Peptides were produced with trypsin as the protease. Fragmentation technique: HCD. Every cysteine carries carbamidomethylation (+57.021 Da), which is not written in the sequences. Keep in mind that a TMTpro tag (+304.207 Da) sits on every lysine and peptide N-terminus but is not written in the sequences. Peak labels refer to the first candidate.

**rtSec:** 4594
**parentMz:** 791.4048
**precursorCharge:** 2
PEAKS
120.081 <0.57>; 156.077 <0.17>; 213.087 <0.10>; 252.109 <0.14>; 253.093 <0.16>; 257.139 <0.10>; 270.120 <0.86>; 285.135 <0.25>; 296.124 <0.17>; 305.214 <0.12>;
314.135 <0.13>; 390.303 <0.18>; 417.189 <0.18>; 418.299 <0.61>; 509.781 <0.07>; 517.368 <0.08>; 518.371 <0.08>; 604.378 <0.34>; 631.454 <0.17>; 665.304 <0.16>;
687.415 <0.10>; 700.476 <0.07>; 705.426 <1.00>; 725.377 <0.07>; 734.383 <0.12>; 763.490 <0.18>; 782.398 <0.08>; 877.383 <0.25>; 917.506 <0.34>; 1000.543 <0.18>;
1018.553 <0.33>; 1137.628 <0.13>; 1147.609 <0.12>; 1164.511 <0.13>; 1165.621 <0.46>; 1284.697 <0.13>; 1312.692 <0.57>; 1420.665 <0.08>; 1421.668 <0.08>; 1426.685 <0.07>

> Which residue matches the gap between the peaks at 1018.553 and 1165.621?
Spacing 147.068 -> phenylalanine (F), residue mass 147.068.

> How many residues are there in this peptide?
10 amino acid residues.

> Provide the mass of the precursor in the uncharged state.
It is 1580.795 Da, since (m/z − 1.00728) × 2 gives that value.

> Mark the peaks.
m/z 270.120: y2 +HN
m/z 417.189: y3 +F
m/z 665.304: y5 +TF
m/z 877.383: y7 +PD
m/z 1164.511: y9 +WT
m/z 418.299: b1 +I
m/z 604.378: b2 +W
m/z 705.426: b3 +T
m/z 917.506: b5 +PD
m/z 1018.553: b6 +T
m/z 1165.621: b7 +F
m/z 1312.692: b8 +F
m/z 725.377: b9^2 +H
m/z 252.109: y2-H2O
m/z 253.093: y2-NH3
m/z 687.415: b3-H2O
m/z 1000.543: b6-H2O
m/z 1147.609: b7-H2O
m/z 390.303: a1
m/z 1137.628: a7
m/z 1284.697: a8
m/z 782.398: precursor-H2O^2
m/z 213.087: int PD
m/z 257.139: int FH-CO
m/z 285.135: int FH
m/z 296.124: int TPD-H2O
m/z 314.135: int TPD
m/z 120.081: immonium F
m/z 305.214: whole tag

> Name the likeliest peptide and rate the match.
IWTPDTFFHN (99%)

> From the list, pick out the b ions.
b1, b2, b3, b5, b6, b7, b8 and b9.

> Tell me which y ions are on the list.
y2, y3, y5, y7 and y9.